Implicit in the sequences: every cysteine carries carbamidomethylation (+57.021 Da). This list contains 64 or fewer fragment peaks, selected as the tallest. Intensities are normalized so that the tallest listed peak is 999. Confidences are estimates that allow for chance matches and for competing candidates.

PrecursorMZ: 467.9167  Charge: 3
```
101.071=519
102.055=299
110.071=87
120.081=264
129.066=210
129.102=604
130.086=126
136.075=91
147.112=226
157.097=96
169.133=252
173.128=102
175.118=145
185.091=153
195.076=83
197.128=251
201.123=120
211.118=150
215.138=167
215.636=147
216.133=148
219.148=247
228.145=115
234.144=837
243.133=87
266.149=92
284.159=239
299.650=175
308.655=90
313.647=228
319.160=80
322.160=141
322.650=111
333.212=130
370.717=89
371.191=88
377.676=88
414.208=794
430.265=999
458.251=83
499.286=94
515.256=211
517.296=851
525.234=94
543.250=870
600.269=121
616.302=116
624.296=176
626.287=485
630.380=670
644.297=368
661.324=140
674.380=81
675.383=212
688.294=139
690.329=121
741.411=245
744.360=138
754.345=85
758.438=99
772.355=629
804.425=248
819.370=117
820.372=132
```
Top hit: ARADETQLSPVSK
Confidence: 99%
Chemical formula: C58H100N18O22 | Monoisotopic mass: 1400.7260 Da | Share of listed intensity explained: 77% | Bond coverage: 10 of 12 | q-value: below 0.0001 | Species: Sparus aurata | Measured neutral mass: 1400.728 Da | Order taken from the database: A1-R2, A3-D4
What each peak is: 147.11 (y1), 234.14 (y2), 333.21 (y3), 430.27 (y4), 215.64 (y4 2+), 517.30 (y5), 630.38 (y6), 758.44 (y7), 228.15 (b2), 414.21 (b4), 543.25 (b5), 644.30 (b6), 322.65 (b6 2+), 772.36 (b7), 129.10 (y1-H2O), 130.09 (y1-NH3), 216.13 (y2-H2O), 499.29 (y5-H2O), 741.41 (y7-NH3), 370.72 (y7-H2O 2+), 211.12 (b2-NH3), 626.29 (b6-H2O), 313.65 (b6-H2O 2+), 754.35 (b7-H2O), 377.68 (b7-H2O 2+), 515.26 (a5), 616.30 (a6), 744.36 (a7), 157.10 (SP-CO internal), 169.13 (PV-CO internal), 173.13 (LS-CO internal), 185.09 (SP internal), 197.13 (PV internal), 201.12 (LS internal), 266.15 (SPV-H2O internal), 284.16 (SPV internal), 371.19 (SPVS internal), 101.07 (imm Q), 102.06 (imm E)

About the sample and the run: The specimen is from Sparus aurata. Sample details: material: skin mucus; treatment: hypoxia. enzyme=trypsin. For these measurements the instrument was Q Exactive.